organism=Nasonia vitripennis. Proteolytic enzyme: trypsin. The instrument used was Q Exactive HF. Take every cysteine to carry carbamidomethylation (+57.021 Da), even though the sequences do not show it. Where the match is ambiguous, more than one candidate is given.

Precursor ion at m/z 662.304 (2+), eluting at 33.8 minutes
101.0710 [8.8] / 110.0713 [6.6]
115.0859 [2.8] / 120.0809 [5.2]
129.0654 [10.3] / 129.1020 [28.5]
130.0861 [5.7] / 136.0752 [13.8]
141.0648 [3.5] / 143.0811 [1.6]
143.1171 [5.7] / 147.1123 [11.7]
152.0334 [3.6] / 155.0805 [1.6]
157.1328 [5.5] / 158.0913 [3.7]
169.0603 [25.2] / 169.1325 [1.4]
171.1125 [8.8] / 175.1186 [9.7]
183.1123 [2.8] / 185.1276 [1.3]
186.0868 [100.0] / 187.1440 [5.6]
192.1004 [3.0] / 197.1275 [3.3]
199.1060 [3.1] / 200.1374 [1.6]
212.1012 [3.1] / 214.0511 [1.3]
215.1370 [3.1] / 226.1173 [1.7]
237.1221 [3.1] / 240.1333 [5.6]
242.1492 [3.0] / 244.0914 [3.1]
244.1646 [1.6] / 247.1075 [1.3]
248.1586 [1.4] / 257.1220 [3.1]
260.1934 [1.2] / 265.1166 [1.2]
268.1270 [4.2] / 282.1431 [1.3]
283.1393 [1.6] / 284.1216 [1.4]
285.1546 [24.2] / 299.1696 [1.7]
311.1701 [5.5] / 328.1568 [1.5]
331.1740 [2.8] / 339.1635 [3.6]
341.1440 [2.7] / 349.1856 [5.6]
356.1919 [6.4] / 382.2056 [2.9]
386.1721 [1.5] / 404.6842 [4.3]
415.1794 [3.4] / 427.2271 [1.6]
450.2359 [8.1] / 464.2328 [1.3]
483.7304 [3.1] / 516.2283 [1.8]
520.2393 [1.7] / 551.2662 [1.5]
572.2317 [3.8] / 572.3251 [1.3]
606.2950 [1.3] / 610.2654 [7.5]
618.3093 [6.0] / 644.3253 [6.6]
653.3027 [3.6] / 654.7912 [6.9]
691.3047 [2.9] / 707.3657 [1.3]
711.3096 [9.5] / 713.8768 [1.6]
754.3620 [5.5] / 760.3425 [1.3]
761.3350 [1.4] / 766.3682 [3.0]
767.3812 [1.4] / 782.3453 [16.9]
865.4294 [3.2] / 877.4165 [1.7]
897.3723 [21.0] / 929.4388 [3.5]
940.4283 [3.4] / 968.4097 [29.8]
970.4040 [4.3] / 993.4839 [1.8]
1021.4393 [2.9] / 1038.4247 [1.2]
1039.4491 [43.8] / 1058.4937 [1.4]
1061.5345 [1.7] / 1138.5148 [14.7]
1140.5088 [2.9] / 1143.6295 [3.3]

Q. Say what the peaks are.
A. Q immonium (101.0710); internal AA-CO (115.0859); y1-H2O+ (129.1020); y1-NH3+ (130.0861); internal AA (143.0811); internal VA-CO (143.1171); y1+ (147.1123); a2+ (158.0913); b2-NH3+ (169.0603); internal VA (171.1125); b2+ (186.0868); internal VAA (242.1492); b3-NH3+ (268.1270); b3+ (285.1546); internal QVA (299.1696); y2-H2O+ (331.1740); b4-NH3+ (339.1635); y2+ (349.1856); b4+ (356.1919); b5+ (427.2271); y3+ (450.2359); y4+ (610.2654); y5+ (711.3096); y6+ (782.3453); y7+ (897.3723); y8+ (968.4097); y9-H2O+ (1021.4393); y9+ (1039.4491); y10+ (1138.5148)

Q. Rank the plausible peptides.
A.
1) GQVAADATCTW[Oxidation]K | 0.90

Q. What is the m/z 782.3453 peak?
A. m/z 782.3453 represents y6+, namely the last 6 residues (ATCTWK), charge 1+.